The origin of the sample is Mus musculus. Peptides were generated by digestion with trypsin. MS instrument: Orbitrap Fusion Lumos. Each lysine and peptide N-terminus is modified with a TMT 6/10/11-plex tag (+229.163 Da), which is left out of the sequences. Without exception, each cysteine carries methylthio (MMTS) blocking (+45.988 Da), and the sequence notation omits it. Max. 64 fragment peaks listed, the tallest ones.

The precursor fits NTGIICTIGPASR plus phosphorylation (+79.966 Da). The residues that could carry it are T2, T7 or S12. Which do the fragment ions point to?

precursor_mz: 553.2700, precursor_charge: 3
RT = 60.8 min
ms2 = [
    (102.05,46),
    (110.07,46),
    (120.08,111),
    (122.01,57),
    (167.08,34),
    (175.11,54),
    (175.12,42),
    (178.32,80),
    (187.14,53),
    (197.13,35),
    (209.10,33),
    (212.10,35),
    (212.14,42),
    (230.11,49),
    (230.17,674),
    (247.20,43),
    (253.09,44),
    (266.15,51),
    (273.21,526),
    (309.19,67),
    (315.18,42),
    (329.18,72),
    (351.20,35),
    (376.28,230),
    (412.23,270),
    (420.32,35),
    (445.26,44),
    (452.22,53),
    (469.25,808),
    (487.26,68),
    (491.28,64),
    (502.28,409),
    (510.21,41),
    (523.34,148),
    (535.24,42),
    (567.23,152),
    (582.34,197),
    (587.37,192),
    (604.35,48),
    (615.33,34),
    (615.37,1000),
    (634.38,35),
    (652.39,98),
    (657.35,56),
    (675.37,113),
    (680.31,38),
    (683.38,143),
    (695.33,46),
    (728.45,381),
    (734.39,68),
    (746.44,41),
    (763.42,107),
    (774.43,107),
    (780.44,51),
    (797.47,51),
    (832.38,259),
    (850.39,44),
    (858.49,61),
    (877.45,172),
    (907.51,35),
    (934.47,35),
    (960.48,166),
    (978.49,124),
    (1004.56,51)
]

The modification lies on S12, hence NTGIICTIGPAS(+79.97)R. Take y(4)+ at 510.21, y(5)+ at 567.23 and b(7)+ at 978.49: this evidence fits S12 and not T7. Looking at b(3)+ at 502.28, b(4)+ at 615.37 and b(5)+ at 728.45, the match is with S12, not with T2.

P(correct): 0.99
Fragment ions:
175.12  y(1)+
230.17  intact tag
315.18  y(3)-H3PO4+
412.23  y(4)-H3PO4+
445.26  b(2)+
469.25  y(5)-H3PO4+
502.28  b(3)+
510.21  y(4)+
567.23  y(5)+
582.34  y(6)-H3PO4+
587.37  a(4)+
615.37  b(4)+
680.31  y(6)+
683.38  y(7)-H3PO4+
728.45  b(5)+
832.38  y(8)-H3PO4+
877.45  b(6)+
960.48  b(7)-H2O+
978.49  b(7)+